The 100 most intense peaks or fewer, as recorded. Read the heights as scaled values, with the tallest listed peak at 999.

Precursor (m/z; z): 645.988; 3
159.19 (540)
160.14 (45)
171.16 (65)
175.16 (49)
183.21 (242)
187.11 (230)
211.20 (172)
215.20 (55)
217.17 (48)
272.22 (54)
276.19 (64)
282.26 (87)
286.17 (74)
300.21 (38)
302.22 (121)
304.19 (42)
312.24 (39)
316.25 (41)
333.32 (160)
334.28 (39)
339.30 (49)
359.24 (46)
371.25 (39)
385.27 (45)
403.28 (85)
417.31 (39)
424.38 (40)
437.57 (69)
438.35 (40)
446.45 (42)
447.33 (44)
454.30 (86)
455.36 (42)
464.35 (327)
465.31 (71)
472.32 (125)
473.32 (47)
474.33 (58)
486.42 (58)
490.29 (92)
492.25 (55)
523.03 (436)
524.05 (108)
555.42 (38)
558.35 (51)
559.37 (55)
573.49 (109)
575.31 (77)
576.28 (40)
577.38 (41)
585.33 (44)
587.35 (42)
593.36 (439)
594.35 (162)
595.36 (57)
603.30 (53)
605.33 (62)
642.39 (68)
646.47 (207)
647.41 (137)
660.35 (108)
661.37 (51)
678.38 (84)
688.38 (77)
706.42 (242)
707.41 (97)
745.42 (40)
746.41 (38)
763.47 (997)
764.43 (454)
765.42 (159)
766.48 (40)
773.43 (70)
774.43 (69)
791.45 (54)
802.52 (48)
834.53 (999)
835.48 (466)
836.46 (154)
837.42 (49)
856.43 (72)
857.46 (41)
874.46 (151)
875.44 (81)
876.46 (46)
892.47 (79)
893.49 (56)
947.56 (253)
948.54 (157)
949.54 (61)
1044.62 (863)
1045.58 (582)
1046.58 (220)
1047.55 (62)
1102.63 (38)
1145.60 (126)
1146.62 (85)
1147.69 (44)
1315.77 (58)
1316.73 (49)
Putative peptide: SVDTSMGLTPLAGLEMGTR
ID confidence: 99%
Modified residues: none
Molecular formula: C80H138N22O29S2
Ion assignments: 834.53: y8, 763.47: y7, 1044.62: y10, 1045.58: y10 M+1, 159.19: a2, 835.48: y8 M+1, 764.43: y7 M+1, 593.36: y5, 523.03: y10++, 464.35: y4, 947.56: y9, 706.42: y6, 187.11: b2, 594.35: y5 M+1, 333.32: y3, 948.54: y9 M+1, 874.46: b9-H2O, 1145.60: y11, 472.32: b5-H2O, 302.22: b3, 573.49: y11++, 660.35: b7-H2O, 707.41: y6 M+1, 490.29: b5, 403.28: b4, 1146.62: y11 M+1, 678.38: b7, 892.47: b9, 688.38: y6-H2O, 575.31: y5-H2O, 773.43: b8-H2O, 276.19: y2, 474.33: y9++, 1315.77: y13, 893.49: b9 M+1, 791.45: b8, 603.30: b6-H2O, 661.37: b7-H2O M+1, 1316.73: y13 M+1, 175.16: y1, 802.52: b16++, 473.32: b5-H2O M+1, 385.27: b4-H2O, 587.35: b12++, 316.25: y3-NH3, 745.42: y7-H2O, 1102.63: b11

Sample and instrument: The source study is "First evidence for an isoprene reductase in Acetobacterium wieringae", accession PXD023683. Enzymatic digestion was performed using trypsin. The mass spectrometer used was Orbitrap Fusion Lumos, with HCD as the fragmentation method. Fragments were measured at unit resolution, so match them within 0.5 m/z.